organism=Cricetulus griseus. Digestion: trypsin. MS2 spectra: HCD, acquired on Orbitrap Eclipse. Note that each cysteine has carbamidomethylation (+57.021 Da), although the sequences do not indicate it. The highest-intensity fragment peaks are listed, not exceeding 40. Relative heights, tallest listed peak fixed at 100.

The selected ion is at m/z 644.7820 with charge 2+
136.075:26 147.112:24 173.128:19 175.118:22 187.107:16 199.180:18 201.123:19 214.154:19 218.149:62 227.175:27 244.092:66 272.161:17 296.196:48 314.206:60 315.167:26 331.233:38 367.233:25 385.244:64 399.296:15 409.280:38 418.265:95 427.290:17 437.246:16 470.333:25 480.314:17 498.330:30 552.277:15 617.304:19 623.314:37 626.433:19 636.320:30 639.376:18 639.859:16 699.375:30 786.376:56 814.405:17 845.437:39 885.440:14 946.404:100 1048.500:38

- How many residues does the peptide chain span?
  Length: 11 residues.

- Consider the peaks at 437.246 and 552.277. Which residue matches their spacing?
  Difference 115.031, in line with aspartate (D) (residue mass 115.027).

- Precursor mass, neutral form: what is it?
  1287.549 Da; that is (m/z − 1.00728) times 2.

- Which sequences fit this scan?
  AGDVCYADVYR, probability 0.99

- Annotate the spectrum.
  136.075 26 imm Y
147.112 24 n/a
173.128 19 n/a
175.118 22 y1
187.107 16 n/a
199.180 18 n/a
201.123 19 n/a
214.154 19 n/a
218.149 62 n/a
227.175 27 n/a
244.092 66 b3
272.161 17 n/a
296.196 48 n/a
314.206 60 n/a
315.167 26 n/a
331.233 38 n/a
367.233 25 n/a
385.244 64 n/a
399.296 15 n/a
409.280 38 n/a
418.265 95 n/a
427.290 17 n/a
437.246 16 y3
470.333 25 n/a
480.314 17 n/a
498.330 30 n/a
552.277 15 y4
617.304 19 n/a
623.314 37 y5
626.433 19 n/a
636.320 30 n/a
639.376 18 n/a
639.859 16 n/a
699.375 30 n/a
786.376 56 y6
814.405 17 n/a
845.437 39 n/a
885.440 14 n/a
946.404 100 y7
1048.500 38 n/a